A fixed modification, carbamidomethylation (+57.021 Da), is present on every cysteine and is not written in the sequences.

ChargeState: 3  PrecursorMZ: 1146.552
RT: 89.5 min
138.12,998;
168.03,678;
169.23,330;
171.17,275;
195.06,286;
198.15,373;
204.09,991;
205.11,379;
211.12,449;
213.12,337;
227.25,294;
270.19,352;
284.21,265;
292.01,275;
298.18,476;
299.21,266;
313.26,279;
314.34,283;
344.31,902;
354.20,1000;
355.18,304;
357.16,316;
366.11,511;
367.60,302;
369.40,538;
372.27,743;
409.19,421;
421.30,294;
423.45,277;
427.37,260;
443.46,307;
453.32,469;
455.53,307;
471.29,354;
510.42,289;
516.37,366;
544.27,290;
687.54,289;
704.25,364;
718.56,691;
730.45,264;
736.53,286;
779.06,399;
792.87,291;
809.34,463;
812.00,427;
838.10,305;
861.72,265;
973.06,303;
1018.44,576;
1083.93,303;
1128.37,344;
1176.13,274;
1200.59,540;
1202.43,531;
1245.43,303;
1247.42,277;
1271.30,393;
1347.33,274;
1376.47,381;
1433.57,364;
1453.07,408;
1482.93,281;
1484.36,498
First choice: GTGGVVTDFDGDGMLDLILSHGESM(+15.99)AQPLSVFR - 0.80; alternatively GTGGVVTDFDGDGM(+15.99)LDLILSHGESMAQPLSVFR - 0.10
Source protein: Cartilage acidic protein 1 (CRTAC1, Q9NQ79)
Peak assignments, taking the likeliest candidate: 421.30 is y3 | 718.56 is y6 | 838.10 is y15^2 | 1245.43 is y23^2 | 1376.47 is y25^2 | 1433.57 is y26^2 | 1484.36 is y27^2 | 372.27 is b5 | 471.29 is b6 | 687.54 is b8 | 354.20 is b5-18 | 544.27 is a7 | 355.18 is b5-18 iso1

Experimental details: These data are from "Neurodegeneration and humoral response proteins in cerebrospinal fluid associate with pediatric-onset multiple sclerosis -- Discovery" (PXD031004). Organism: Homo sapiens. Sample details: material: cerebrospinal fluid; time: first demyelinating attack. Digest: trypsin. Measurements were performed with Orbitrap Fusion as the instrument. Fragments were measured at unit resolution, so match them within 0.5 m/z.